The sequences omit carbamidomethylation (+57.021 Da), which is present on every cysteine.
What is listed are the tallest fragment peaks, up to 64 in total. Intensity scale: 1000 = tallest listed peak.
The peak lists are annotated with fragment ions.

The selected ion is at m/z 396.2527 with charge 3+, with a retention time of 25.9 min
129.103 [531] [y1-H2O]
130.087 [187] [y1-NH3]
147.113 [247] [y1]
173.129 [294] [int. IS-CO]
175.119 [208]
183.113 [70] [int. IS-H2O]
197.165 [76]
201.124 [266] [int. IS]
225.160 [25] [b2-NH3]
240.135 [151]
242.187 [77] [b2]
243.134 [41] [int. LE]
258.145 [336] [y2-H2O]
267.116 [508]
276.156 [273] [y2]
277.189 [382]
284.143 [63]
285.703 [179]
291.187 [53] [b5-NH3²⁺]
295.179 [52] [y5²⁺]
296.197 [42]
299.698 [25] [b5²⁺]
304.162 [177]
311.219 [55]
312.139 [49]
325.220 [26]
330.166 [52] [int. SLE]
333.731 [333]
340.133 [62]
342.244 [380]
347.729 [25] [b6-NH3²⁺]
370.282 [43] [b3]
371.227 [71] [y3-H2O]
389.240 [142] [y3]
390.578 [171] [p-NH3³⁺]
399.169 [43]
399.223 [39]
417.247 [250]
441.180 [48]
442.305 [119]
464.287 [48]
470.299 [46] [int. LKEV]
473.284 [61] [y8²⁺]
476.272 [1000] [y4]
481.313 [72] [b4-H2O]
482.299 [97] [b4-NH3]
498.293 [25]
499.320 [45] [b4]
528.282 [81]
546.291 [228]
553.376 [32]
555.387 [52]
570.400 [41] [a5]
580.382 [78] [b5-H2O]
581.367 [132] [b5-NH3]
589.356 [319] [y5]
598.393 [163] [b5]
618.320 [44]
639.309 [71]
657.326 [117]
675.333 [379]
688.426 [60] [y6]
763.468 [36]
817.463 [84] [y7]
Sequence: KLKEVISLEK (prob. 99%)
Modifications: none; Formula: C54H99N13O16; Calculated mass: 1185.7333 Da; Error: +2.5 ppm; Bonds covered: 8 of 9; Source protein: Gigaxonin (GAN, Q9H2C0); Protein positions: 177-186

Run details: The sample is from Homo sapiens. The spectra were recorded with HCD fragmentation.